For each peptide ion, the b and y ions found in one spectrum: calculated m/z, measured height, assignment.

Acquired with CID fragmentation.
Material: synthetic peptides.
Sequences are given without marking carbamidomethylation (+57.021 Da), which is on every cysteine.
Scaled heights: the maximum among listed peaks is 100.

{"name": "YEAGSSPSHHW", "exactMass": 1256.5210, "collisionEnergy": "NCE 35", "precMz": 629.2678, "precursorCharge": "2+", "mz_array": [205.097,293.113,332.154,342.156,364.150,375.670,419.186,421.172,447.696,479.215,483.215,508.204,527.223,547.736,566.247,595.236,663.300,692.289,750.332,779.321,837.364,894.385,916.380,965.422,1053.438,1094.465], "intensity_array": [2.9,41.2,2.6,8.6,12.1,4.2,3.6,3.9,5.9,5.1,100.0,3.3,10.9,9.3,4.0,4.7,58.7,0.4,38.3,3.3,17.2,41.7,5.8,74.5,10.2,1.5], "annotation": ["y1","b2","y5(2+)","y2","b3","y6(2+)","y7(2+)","b4","y8(2+)","y3","y9(2+)","b5","b10(2+)","y10(2+)","y4","b6","y5","b7","y6","b8","y7","y8","b9","y9","b10","y10"]}

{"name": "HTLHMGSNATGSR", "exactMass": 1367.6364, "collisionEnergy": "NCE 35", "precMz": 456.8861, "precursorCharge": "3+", "mz_array": [175.119,210.614,239.114,245.132,246.132,262.151,303.154,310.652,319.172,339.163,346.670,352.198,375.180,382.679,420.220,439.701,440.701,475.219,489.257,491.257,509.230,525.743,554.254,565.772,597.770,605.300,616.296,620.297,677.319,692.332,749.354,764.351,878.394,880.394,949.431,1017.453,1050.479], "intensity_array": [4.2,0.8,15.0,23.3,2.2,2.7,2.6,17.0,36.6,42.6,2.7,10.7,5.0,22.4,89.9,100.0,89.6,35.4,83.8,49.7,18.4,10.9,4.0,28.3,1.7,35.0,59.7,10.8,2.8,27.8,59.6,3.2,0.7,16.6,0.5,0.2,0.1], "annotation": ["y1","y4(2+)","b2","b4(2+)","y5(2+)","y2","y6(2+)","b5(2+)","y3","b6(2+)","y7(2+)","b3","y8(2+)","b7(2+)","y4","b8(2+)","y9(2+)","b9(2+)","b4","y5","y10(2+)","b10(2+)","b11(2+)","y11(2+)","b12(2+)","y6","y12(2+)","b5","b6","y7","y8","b7","b8","y9","b9","y10","b10"]}

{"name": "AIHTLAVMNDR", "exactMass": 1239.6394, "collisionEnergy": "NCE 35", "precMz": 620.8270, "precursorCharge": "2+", "mz_array": [175.119,185.128,268.663,290.146,304.182,322.187,353.171,404.189,419.236,423.235,460.237,476.258,528.766,533.771,535.229,536.319,585.308,607.356,634.298,705.335,706.425,818.419,837.465,919.467,951.508,1056.526,1066.535], "intensity_array": [2.9,2.2,0.4,4.6,14.2,21.4,1.3,13.6,7.1,20.1,5.7,2.6,100.0,11.1,39.8,33.6,19.0,40.6,38.8,76.3,35.7,35.5,9.9,51.7,5.6,3.1,11.3], "annotation": ["y1","b2","b5(2+)","y2","b6(2+)","b3","y6(2+)","y3","b8(2+)","b4","y8(2+)","b9(2+)","y9(2+)","b10(2+)","y4","b5","y10(2+)","b6","y5","y6","b7","y7","b8","y8","b9","y9","b10"]}

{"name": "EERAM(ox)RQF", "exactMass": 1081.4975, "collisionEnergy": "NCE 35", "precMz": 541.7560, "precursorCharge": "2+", "mz_array": [166.086,259.092,294.145,334.663,395.187,412.713,415.194,450.246,459.217,477.235,486.231,597.281,633.266,668.318,789.367], "intensity_array": [1.3,1.8,3.1,1.0,14.1,21.7,4.3,4.8,25.0,100.0,0.9,2.1,0.5,3.8,3.1], "annotation": ["y1","b2","y2","y5(2+)","b6(2+)","y6(2+)","b3","y3","b7(2+)","y7(2+)","b4","y4","b5","y5","b6"]}

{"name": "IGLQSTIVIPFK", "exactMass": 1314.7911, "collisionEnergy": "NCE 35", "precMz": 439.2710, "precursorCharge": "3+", "mz_array": [147.113,171.113,252.663,284.197,294.181,302.197,358.739,391.234,409.263,412.255,499.287,504.318,573.350,600.335,601.861,603.386,713.419,716.471,812.488], "intensity_array": [1.3,3.8,14.5,2.7,3.2,64.7,22.3,100.0,18.0,11.7,1.9,58.0,49.0,23.3,20.0,83.7,14.1,7.3,6.8], "annotation": ["y1","b2","y4(2+)","b3","y2","y5(2+)","y6(2+)","y3","y7(2+)","b4","b5","y4","y10(2+)","b6","y11(2+)","y5","b7","y6","b8"]}

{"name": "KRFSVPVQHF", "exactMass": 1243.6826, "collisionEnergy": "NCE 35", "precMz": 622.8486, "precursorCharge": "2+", "mz_array": [285.203,303.145,314.166,358.216,407.750,431.204,432.272,471.780,519.304,530.272,540.309,558.801,618.372,627.325,715.425,726.393,813.425,814.493,942.552,960.494,1079.611,1116.595], "intensity_array": [7.1,20.3,1.0,0.8,2.0,2.9,2.5,5.4,3.7,9.3,100.0,9.3,4.2,2.4,1.6,1.9,3.0,16.5,39.6,3.0,1.2,0.4], "annotation": ["b2","y2","y5(2+)","b6(2+)","b7(2+)","y3","b3","b8(2+)","b4","y4","b9(2+)","y9(2+)","b5","y5","b6","y6","y7","b7","b8","y8","b9","y9"]}

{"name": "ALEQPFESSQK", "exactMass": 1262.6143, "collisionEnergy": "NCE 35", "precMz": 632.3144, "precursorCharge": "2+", "mz_array": [185.128,275.171,289.643,314.171,362.203,363.177,411.703,442.230,449.235,475.733,539.282,540.254,578.278,596.796,686.351,725.346,815.393,822.399,902.425,950.458,989.457,1079.500,1117.516], "intensity_array": [3.1,0.4,0.2,7.3,3.0,0.6,12.2,16.8,14.1,4.7,3.8,20.5,5.8,3.2,2.4,3.6,7.6,100.0,2.7,22.9,0.9,12.1,2.0], "annotation": ["b2","y2","y5(2+)","b3","y3","y6(2+)","y7(2+)","b4","y4","y8(2+)","b5","y9(2+)","y5","y10(2+)","b6","y6","b7","y7","b8","y8","b9","y9","b10"]}

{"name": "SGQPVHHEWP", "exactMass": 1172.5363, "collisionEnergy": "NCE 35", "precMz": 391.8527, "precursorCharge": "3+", "mz_array": [116.071,145.061,273.119,284.629,302.150,353.159,370.172,372.183,402.693,431.193,436.704,451.219,469.241,568.251,606.299,705.310,743.358,804.379,872.401,901.432], "intensity_array": [100.0,27.4,17.4,1.2,14.9,4.4,8.7,17.3,0.9,2.1,57.9,90.6,4.5,1.7,2.8,5.5,5.2,0.8,21.0,1.1], "annotation": ["y1","b2","b3","y4(2+)","y2","y5(2+)","b4","b7(2+)","y6(2+)","y3","b8(2+)","y7(2+)","b5","y4","b6","y5","b7","y6","b8","y7"]}

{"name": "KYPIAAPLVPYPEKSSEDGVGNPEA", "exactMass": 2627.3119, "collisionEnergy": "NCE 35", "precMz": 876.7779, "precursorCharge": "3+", "mz_array": [287.173,292.166,316.150,371.218,389.218,430.193,477.295,487.215,502.302,525.821,573.340,586.283,595.270,607.353,643.305,644.377,659.792,708.318,720.400,741.429,758.332,784.448,838.376,854.513,887.374,936.001,944.452,953.582,974.406,992.979,993.515,1022.025,1028.497,1050.635,1061.438,1071.560,1120.558,1157.092,1169.084,1189.533,1205.618,1213.698,1250.616,1270.139,1310.751,1318.576,1415.629,1567.888,1675.745], "intensity_array": [0.2,0.6,13.3,2.0,1.9,1.5,2.8,5.3,1.4,1.9,5.5,2.4,1.8,2.5,5.5,4.1,7.8,14.1,3.6,6.1,7.6,10.4,25.2,14.1,3.0,5.5,2.3,22.6,0.8,6.0,8.6,3.8,0.9,2.1,2.3,45.7,2.1,100.0,4.5,3.4,1.1,7.5,5.0,1.4,1.7,0.9,2.1,0.1,0.7], "annotation": ["b5(2+)","b2","y3","b7(2+)","b3","y4","b9(2+)","y5","b4","b10(2+)","b5","y6","y12(2+)","b11(2+)","y7","b6","y13(2+)","y14(2+)","b13(2+)","b7","y8","b14(2+)","y16(2+)","b8","y9","b17(2+)","y18(2+)","b9","y10","y19(2+)","b18(2+)","b19(2+)","y20(2+)","b10","y11","b20(2+)","y22(2+)","b22(2+)","y23(2+)","y12","b23(2+)","b11","y24(2+)","b24(2+)","b12","y13","y14","b14","y16"]}

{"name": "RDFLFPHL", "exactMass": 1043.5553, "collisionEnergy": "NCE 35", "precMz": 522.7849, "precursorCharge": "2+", "mz_array": [257.145,269.161,272.135,340.182,366.214,387.221,388.708,419.204,457.238,513.282,532.288,626.366,679.356,773.434,776.409,888.461,913.468], "intensity_array": [0.1,9.9,2.5,2.5,30.1,0.3,4.6,1.6,62.8,13.2,10.6,0.5,100.0,2.0,12.9,0.5,2.3], "annotation": ["y4(2+)","y2","b2","b5(2+)","y3","y6(2+)","b6(2+)","b3","b7(2+)","y4","b4","y5","b5","y6","b6","y7","b7"]}

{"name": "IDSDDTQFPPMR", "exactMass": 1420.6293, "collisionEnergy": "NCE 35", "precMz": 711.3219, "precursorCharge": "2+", "mz_array": [229.118,306.159,316.150,388.200,403.212,431.177,496.237,500.265,546.204,597.266,647.252,647.333,654.780,775.310,775.392,876.440,922.379,991.467,1019.432,1106.494,1116.484,1193.526,1247.525,1308.552], "intensity_array": [1.6,0.8,2.0,1.5,6.3,3.3,1.0,100.0,9.3,7.7,38.3,38.3,0.2,18.1,18.1,7.4,54.8,9.9,3.6,2.0,1.3,6.9,8.3,1.4], "annotation": ["b2","y2","b3","y6(2+)","y3","b4","y8(2+)","y4","b5","y10(2+)","b6","y5","y11(2+)","b7","y6","y7","b8","y8","b9","y9","b10","y10","b11","y11"]}

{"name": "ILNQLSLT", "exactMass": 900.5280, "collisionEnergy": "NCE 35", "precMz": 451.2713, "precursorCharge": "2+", "mz_array": [227.175,233.150,320.182,341.218,433.266,469.277,561.324,582.361,669.393,675.367,782.477,788.451], "intensity_array": [19.2,2.9,7.0,7.2,100.0,22.7,8.0,26.4,4.2,11.2,7.8,3.5], "annotation": ["b2","y2","y3","b3","y4","b4","y5","b5","b6","y6","b7","y7"]}